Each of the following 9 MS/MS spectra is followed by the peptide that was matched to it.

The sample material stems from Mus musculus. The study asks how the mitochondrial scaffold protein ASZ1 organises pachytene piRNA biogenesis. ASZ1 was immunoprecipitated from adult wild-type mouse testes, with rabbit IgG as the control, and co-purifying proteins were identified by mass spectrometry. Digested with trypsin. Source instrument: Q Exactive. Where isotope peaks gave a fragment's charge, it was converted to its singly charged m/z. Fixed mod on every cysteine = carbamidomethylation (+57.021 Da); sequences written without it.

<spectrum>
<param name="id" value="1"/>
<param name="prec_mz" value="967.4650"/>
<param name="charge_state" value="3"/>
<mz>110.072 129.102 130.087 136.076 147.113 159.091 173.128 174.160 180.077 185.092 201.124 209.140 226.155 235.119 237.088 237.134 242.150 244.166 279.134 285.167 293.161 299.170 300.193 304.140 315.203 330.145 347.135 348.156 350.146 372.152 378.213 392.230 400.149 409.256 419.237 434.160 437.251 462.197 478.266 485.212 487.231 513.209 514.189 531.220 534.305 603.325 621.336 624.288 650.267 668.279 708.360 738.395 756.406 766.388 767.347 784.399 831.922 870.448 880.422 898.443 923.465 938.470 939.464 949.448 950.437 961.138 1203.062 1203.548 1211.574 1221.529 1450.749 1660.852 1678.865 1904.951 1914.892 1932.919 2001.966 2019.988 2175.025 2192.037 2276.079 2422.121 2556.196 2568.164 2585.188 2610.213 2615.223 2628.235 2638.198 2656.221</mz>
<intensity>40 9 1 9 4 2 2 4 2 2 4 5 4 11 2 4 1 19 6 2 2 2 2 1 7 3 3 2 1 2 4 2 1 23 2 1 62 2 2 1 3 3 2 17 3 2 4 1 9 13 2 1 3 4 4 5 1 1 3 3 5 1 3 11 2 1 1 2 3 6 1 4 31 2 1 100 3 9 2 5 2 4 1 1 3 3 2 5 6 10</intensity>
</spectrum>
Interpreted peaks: y1-H2O = 129.102; y1-NH3 = 130.087; Y immonium = 136.076; y1 = 147.113; W immonium = 159.091; y2-H2O = 226.155; y2 = 244.166; b2 = 285.167; internal-QGL = 299.170; y3 = 315.203; y4 = 478.266; y6 = 708.360; b8 = 938.470; parent-H2O+++ = 961.138; b21-NH3++ = 1203.062; b21++ = 1211.574; y11 = 1221.529; b12 = 1450.749; b14-H2O = 1660.852; b14 = 1678.865; b16 = 1904.951; b17-H2O = 2001.966; b17 = 2019.988; b19-NH3 = 2175.025; b19 = 2192.037; b21 = 2422.121; b22-NH3 = 2568.164; b22 = 2585.188; y23 = 2615.223; a23 = 2628.235; b23-H2O = 2638.198; b23 = 2656.221
Match: QRPEQGLEWIGRIDPEDGDTEYAPK selected as M+1 (0.90)
Mods: none
Cleavages seen: 11 of 24
From protein: Immunoglobulin heavy variable 14-1 (Ighv14-1, A0A075B5R4)

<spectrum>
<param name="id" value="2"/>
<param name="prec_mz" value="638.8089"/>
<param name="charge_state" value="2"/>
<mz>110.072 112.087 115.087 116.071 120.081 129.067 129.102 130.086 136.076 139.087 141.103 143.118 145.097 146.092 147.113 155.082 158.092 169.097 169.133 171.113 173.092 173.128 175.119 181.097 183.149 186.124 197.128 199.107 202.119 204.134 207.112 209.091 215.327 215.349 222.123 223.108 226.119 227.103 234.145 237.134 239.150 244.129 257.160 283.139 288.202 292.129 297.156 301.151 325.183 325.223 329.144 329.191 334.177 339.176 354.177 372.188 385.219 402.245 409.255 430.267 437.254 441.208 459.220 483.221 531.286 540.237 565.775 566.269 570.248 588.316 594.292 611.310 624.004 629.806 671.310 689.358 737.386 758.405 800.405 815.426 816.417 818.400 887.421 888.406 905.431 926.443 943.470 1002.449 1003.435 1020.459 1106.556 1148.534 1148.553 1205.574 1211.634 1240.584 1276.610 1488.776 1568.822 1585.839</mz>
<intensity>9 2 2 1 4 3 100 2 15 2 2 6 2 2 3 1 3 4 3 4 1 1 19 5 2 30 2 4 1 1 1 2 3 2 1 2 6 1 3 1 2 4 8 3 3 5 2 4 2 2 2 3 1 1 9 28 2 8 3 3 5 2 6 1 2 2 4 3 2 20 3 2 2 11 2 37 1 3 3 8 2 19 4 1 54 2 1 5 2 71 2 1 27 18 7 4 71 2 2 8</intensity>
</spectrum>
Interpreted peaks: R-NH3 immonium = 112.087; b2 = 129.067; y1-NH3 = 158.092; y1 = 175.119; internal-GK = 186.124; b3-H2O = 239.150; internal-KD = 244.129; b3 = 257.160; y2 = 288.202; internal-GKD = 301.151; b4-H2O = 354.177; b4 = 372.188; y3-NH3 = 385.219; y3 = 402.245; b5-H2O = 441.208; b5 = 459.220; y4 = 531.286; y10-H2O++ = 565.775; y10-NH3++ = 566.269; b6-H2O = 570.248; y11-H2O++ = 594.292; parent-H2O++ = 629.806; y6 = 689.358; y7 = 818.400; y8-H2O = 887.421; y8-NH3 = 888.406; y8 = 905.431; y9-H2O = 1002.449; y9-NH3 = 1003.435; y9 = 1020.459; y10 = 1148.553; y11 = 1205.574; parent = 1276.610
Match: AGKDSETGENIR (0.99)
Mods: none
Cleavages seen: 10 of 11
From protein: Stress-70 protein, mitochondrial (Hspa9, P38647)

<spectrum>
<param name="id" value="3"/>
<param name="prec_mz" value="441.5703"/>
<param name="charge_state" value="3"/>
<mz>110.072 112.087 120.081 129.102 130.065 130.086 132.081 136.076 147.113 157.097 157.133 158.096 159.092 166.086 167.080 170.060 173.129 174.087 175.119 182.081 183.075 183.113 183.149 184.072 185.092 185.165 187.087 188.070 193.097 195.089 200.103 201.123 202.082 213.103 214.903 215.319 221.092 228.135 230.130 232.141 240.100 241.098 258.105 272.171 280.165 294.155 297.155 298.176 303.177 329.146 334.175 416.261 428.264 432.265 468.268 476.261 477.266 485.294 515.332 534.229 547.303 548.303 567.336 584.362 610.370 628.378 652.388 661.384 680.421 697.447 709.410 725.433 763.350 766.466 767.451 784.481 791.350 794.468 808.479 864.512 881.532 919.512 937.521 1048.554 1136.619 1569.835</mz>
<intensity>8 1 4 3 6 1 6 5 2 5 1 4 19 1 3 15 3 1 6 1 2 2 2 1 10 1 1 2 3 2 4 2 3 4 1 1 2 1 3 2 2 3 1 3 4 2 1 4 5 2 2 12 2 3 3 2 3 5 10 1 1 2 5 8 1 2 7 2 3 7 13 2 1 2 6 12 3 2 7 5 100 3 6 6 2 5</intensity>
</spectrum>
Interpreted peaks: H immonium = 110.072; R-NH3 immonium = 112.087; W immonium = 159.092; y1 = 175.119; a2 = 230.130; y2 = 232.141; internal-VGH = 294.155; y3 = 303.177; internal-AQE = 329.146; y4 = 416.261; y5 = 515.332; y6 = 652.388; y7 = 709.410; b7-NH3 = 791.350; y8 = 808.479; y9-H2O = 919.512; y9 = 937.521; y10-NH3 = 1048.554; y11 = 1136.619
Match: WAQEVGHVLAGR (0.99)
Mods: none
Cleavages seen: 10 of 11
From protein: Seipin (Bscl2, Q9Z2E9)

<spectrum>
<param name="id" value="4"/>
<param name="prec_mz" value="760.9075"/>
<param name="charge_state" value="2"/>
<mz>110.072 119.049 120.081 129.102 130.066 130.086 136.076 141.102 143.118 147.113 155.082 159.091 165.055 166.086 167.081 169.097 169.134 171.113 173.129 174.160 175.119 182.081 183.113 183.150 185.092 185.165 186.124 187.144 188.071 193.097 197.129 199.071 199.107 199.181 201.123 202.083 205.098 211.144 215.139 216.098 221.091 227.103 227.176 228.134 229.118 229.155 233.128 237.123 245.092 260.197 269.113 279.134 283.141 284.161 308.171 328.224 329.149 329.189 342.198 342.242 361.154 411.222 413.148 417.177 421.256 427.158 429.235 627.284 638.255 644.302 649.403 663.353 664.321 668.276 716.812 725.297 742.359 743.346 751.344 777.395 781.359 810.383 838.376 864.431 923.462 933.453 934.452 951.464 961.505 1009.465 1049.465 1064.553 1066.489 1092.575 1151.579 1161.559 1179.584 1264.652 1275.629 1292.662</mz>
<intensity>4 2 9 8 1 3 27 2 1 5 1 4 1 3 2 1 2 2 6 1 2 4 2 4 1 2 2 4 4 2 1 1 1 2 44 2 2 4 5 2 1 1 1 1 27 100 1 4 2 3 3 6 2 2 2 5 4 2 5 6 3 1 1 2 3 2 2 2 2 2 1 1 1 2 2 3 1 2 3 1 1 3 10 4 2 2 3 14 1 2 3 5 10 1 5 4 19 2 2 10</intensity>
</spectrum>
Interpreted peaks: H immonium = 110.072; internal-GI-CO = 143.118; internal-GI = 171.113; internal-IL-CO = 199.181; a2 = 201.123; internal-SN = 202.083; y2-H2O = 211.144; internal-IL = 227.176; b2 = 229.118; y2 = 229.155; internal-HGI = 308.171; b3 = 342.198; y3 = 342.242; b4-H2O = 411.222; internal-HGIL = 421.256; b4 = 429.235; y6 = 649.403; b9 = 1009.465; b10-NH3 = 1049.465; b10 = 1066.489; y10 = 1092.575; a11 = 1151.579; b11-H2O = 1161.559; b11 = 1179.584; b12-NH3 = 1275.629; b12 = 1292.662
Match: DILSSNNQHGILPL (0.99)
Mods: none
Cleavages seen: 8 of 13
From protein: Complement C3 (C3, P01027)

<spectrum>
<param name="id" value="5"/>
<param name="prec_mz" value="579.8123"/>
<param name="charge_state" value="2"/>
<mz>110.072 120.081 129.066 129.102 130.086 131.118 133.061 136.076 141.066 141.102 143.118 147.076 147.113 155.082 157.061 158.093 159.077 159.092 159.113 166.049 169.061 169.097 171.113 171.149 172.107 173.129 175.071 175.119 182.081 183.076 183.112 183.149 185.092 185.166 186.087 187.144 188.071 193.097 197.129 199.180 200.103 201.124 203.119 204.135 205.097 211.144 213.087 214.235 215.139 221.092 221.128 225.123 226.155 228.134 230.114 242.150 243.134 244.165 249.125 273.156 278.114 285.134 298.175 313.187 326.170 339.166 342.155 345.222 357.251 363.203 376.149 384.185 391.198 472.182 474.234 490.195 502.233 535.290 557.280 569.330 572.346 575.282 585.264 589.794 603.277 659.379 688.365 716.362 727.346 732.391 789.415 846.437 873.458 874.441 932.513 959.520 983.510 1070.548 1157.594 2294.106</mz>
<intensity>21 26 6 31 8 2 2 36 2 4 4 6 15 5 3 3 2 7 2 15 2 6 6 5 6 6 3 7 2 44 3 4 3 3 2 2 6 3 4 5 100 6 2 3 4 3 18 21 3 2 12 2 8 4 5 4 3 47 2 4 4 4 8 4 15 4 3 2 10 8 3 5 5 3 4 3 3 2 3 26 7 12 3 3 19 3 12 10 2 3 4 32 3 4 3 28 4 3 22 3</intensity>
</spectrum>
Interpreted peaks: y1-H2O = 129.102; y1-NH3 = 130.086; Y immonium = 136.076; internal-LG-CO = 143.118; y1 = 147.113; internal-LG = 171.113; a2 = 172.107; b2-NH3 = 183.076; internal-IP-CO = 183.149; internal-PD-CO = 185.092; internal-GY-CO = 193.097; b2 = 200.103; internal-IP = 211.144; internal-PD = 213.087; internal-GY = 221.092; y2-H2O = 226.155; internal-LGG = 228.134; internal-QL = 242.150; y2 = 244.165; internal-GGY = 278.114; b3 = 313.187; internal-PDI = 326.170; y3 = 357.251; internal-YPD = 376.149; internal-LGGY = 391.198; y10-H2O++ = 535.290; y5 = 569.330; y6 = 732.391; y7 = 789.415; y8 = 846.437; y9 = 959.520; y10-NH3 = 1070.548
Match: AQLGGYPDIPK (0.99)
Mods: none
Cleavages seen: 8 of 10
From protein: Protein FAM186A (FAM186A, Q9D9R9)

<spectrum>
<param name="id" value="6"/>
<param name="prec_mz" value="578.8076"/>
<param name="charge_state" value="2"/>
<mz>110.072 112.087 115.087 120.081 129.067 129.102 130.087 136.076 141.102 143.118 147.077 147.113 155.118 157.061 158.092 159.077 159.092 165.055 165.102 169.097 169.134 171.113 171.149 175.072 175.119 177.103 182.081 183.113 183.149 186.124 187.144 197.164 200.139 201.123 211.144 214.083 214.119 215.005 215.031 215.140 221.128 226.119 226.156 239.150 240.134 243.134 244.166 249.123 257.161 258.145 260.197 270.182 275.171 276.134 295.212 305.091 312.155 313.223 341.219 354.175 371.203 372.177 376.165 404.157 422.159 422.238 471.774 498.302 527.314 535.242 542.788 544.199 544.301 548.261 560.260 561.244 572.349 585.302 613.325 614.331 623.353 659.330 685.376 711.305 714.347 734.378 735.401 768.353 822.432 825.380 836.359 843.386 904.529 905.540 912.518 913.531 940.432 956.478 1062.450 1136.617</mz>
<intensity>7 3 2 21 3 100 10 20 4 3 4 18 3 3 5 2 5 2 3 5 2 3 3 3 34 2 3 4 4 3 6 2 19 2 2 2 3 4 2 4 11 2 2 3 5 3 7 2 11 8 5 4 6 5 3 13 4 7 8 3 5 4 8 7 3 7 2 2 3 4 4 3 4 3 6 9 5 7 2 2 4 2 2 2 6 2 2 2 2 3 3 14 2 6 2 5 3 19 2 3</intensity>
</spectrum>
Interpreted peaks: F immonium = 120.081; y1-H2O = 129.102; y1-NH3 = 130.087; Y immonium = 136.076; y1 = 147.113; b2-NH3 = 183.113; b2 = 200.139; y2-H2O = 257.161; y2-NH3 = 258.145; y2 = 275.171; b3-H2O = 295.212; b3 = 313.223; internal-IEE = 372.177; internal-EEY = 422.159; y3 = 422.238; internal-IEEY = 535.242; y8++ = 542.788; y4 = 585.302; y5 = 714.347; b6 = 734.378; y6-H2O = 825.380; y6 = 843.386; y7 = 956.478
Match: AKIEEYFQK selected as M+1 (0.99)
Mods: none
Cleavages seen: 8 of 8
From protein: Family with sequence similarity 186, member A (Fam186a, K3W4Q5)

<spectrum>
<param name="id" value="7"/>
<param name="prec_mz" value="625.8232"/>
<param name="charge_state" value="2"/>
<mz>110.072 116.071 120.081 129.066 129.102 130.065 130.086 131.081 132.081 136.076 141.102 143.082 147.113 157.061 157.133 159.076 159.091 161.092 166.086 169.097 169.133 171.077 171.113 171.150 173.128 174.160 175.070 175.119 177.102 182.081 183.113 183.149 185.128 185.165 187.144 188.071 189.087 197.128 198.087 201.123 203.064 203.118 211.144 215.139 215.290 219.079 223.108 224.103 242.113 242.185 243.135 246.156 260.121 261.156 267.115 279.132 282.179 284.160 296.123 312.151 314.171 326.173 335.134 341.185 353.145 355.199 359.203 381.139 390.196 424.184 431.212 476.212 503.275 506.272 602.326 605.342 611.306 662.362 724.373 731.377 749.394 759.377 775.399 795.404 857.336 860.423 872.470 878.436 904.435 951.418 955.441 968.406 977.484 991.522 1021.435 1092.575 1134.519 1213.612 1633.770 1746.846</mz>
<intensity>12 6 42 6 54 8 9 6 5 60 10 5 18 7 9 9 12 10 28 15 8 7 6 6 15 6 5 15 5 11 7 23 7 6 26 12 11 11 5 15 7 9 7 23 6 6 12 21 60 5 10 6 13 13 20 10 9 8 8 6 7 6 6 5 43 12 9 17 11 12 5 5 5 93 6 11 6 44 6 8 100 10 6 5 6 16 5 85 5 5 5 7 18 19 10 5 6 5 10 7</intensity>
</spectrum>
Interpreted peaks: F immonium = 120.081; a2 = 131.081; b2 = 159.076; y1 = 166.086; b3-H2O = 242.113; b3 = 260.121; internal-VPS = 284.160; b4-H2O = 355.199; y8-NH3++ = 431.212; y4 = 506.272; y5 = 605.342; y6 = 662.362; y7-H2O = 731.377; y7 = 749.394; y8-H2O = 860.423; y8 = 878.436; y9 = 991.522; y10 = 1092.575
Match: ASTLESGVPSRF (0.99)
Mods: none
Cleavages seen: 8 of 11

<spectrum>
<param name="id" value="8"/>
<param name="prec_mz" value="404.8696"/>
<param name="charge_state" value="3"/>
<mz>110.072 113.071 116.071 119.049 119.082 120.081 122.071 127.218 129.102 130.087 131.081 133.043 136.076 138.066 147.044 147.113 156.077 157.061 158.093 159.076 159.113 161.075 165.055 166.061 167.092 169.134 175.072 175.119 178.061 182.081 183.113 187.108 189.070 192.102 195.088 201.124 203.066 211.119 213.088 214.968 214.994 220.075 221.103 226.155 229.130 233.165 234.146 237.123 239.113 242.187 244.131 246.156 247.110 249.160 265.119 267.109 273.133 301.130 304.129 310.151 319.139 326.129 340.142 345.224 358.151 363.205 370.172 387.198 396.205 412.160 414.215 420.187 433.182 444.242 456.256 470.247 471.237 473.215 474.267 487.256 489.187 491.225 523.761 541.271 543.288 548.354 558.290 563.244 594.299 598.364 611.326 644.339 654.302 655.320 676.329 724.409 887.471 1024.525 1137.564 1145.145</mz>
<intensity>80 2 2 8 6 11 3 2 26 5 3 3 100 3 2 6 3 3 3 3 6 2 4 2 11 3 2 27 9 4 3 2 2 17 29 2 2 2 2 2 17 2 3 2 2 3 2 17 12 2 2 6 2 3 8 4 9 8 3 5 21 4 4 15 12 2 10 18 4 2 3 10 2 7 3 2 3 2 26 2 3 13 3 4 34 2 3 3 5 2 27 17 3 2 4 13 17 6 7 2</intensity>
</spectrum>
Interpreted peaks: H immonium = 110.072; Y immonium = 136.076; y1-NH3 = 158.093; a2 = 161.075; internal-GH-CO = 167.092; y1 = 175.119; b2 = 189.070; internal-GH = 195.088; y2-NH3 = 229.130; internal-HE-CO = 239.113; y2 = 246.156; internal-HE = 267.109; internal-HY-CO = 273.133; internal-HY = 301.130; b3 = 326.129; y3 = 345.224; internal-GHY = 358.151; b6++ = 370.172; internal-HYL = 414.215; y7++ = 444.242; y4-H2O = 456.256; internal-GHYL = 471.237; y4 = 474.267; b4 = 489.187; y5-NH3 = 594.299; y5 = 611.326; y6 = 724.409; y7 = 887.471; y8 = 1024.525
Match: MGHYLHEVAR (0.99)
Mods: none
Cleavages seen: 8 of 9
From protein: Albumin (Alb, P07724)

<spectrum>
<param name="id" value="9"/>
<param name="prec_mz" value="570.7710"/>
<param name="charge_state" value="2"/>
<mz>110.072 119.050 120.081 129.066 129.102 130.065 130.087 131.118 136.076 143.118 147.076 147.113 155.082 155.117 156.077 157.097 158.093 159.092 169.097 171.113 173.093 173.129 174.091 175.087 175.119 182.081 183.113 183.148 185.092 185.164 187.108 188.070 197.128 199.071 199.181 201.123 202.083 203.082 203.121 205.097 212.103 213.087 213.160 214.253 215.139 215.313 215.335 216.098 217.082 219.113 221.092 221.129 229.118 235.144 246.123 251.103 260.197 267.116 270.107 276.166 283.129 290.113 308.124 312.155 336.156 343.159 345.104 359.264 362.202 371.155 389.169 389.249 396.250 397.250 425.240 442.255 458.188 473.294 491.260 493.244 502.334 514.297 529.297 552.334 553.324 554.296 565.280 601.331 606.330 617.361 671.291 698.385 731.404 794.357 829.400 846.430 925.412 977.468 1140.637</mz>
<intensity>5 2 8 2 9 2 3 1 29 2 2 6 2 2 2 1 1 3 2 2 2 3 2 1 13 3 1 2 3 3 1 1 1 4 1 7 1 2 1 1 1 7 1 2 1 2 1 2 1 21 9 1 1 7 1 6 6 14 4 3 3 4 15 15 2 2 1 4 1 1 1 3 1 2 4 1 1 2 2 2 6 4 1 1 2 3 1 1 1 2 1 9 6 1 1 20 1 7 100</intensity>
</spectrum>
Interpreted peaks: Y immonium = 136.076; y1-NH3 = 158.093; y1 = 175.119; a2 = 267.116; y2 = 276.166; internal-NDL = 343.159; internal-DND = 345.104; y3 = 389.249; internal-DNDL = 458.188; y4 = 502.334; y5 = 617.361; y6 = 731.404; y7-NH3 = 829.400; y7 = 846.430; y8 = 977.468
Match: YMDNDLITR (0.99)
Mods: none
Cleavages seen: 8 of 8
From protein: 26S proteasome non-ATPase regulatory subunit 6 (Psmd6, Q99JI4)